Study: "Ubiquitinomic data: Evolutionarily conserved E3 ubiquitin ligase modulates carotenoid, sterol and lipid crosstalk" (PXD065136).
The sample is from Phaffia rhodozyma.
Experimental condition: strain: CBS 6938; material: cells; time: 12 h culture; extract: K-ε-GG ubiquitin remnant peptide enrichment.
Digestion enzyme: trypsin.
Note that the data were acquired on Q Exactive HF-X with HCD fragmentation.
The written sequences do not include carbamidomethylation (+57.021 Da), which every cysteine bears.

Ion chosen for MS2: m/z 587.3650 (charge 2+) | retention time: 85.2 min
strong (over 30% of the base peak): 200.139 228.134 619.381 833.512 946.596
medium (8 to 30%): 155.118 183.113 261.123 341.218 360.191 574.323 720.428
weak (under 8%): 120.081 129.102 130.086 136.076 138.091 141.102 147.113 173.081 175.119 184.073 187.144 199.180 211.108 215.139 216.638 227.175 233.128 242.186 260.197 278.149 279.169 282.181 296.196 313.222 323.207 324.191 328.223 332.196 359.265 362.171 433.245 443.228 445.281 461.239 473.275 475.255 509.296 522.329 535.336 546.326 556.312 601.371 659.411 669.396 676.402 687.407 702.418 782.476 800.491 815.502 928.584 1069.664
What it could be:
1. NLILTPYVLK (almost certain, 99%)
PTMs: none
Theoretical neutral mass: 1172.7169 Da
Bond coverage: 8 of 9
From protein: Ribosomal protein (A0A0F7SLH7)
Species: Phaffia rhodozyma
Order not fixed by the main ion series: N1-L2
Assignments:
- 129.102: y1-H2O
- 130.086: y1-NH3
- 136.076: imm. Y
- 147.113: y1
- 187.144: int LT-CO
- 199.180: int LI-CO
- 200.139: a2
- 211.108: b2-NH3
- 215.139: int LT
- 227.175: int LI
- 228.134: b2
- 233.128: int PY-CO
- 242.186: y2-H2O
- 260.197: y2
- 261.123: int PY
- 313.222: a3
- 323.207: b3-H2O
- 324.191: b3-NH3
- 328.223: int ILT
- 341.218: b3
- 359.265: y3
- 360.191: int PYV
- 362.171: int TPY
- 461.239: int TPYV
- 473.275: int PYVL
- 475.255: int LTPY
- 522.329: y4
- 619.381: y5
- 702.418: y6-H2O
- 720.428: y6
- 815.502: y7-H2O
- 833.512: y7
- 928.584: y8-H2O
- 946.596: y8